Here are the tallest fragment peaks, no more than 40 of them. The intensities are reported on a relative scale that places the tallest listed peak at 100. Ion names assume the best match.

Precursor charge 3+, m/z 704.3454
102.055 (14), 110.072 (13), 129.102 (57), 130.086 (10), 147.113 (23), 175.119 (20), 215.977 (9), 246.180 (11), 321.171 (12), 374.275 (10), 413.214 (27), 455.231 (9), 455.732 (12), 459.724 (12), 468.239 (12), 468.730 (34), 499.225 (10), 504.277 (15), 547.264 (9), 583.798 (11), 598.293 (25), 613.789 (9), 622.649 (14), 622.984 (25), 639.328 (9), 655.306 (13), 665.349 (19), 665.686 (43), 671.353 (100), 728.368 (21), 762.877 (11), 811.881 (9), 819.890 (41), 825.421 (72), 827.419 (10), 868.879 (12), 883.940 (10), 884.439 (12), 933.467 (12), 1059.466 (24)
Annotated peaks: -
Call: none found
Observed mass: 2110.014 Da

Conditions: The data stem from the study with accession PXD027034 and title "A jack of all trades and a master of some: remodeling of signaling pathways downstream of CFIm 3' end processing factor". Species sampled: Homo sapiens. Conditions of this sample: material: cultured cells (cell line). These spectra were measured on Q Exactive HF.